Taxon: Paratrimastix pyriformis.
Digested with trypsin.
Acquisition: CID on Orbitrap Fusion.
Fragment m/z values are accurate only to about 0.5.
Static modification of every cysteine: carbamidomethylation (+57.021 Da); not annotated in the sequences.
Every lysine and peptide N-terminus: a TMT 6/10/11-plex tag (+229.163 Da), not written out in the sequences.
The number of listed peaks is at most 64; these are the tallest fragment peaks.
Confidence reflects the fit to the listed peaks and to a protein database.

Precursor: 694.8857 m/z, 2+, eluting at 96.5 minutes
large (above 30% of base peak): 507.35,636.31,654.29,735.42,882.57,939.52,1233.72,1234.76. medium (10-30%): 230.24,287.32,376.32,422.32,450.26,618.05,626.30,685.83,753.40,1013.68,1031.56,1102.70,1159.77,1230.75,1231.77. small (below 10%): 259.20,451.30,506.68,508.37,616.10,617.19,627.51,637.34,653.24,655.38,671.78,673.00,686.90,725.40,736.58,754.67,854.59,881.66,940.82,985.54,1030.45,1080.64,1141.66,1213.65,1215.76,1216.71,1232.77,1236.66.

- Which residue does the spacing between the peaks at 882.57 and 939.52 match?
  Measured gap 56.95 versus residue mass 57.02: a match to glycine (G).

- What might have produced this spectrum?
  1. GYGFVEMK, secure

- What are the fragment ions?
  259.20 (a1), 287.32 (b1), 376.32 (y1), 422.32 (a2), 450.26 (b2), 451.30 (b2 iso1), 507.35 (y2 or b3), 626.30 (a4), 636.31 (y3), 637.34 (y3 iso1), 654.29 (b4), 655.38 (b4 iso1), 685.83 (precursor-H2O(2+)), 725.40 (a5), 735.42 (y4), 736.58 (y4 iso1), 753.40 (b5), 854.59 (a6), 882.57 (y5), 939.52 (y6), 985.54 (a7), 1013.68 (b7), 1102.70 (y7)

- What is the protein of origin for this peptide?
  Glycine-rich RNA binding protein (PAPYR_9071, A0ABQ8U990), residues 326 to 333 (other genes whose proteins hold it: 1).

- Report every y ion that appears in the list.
  y1, y3, y4, y5, y6 and y7.

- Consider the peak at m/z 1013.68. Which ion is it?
  m/z 1013.68 = b7; the first 7 residues (GYGFVEM), charge 1+.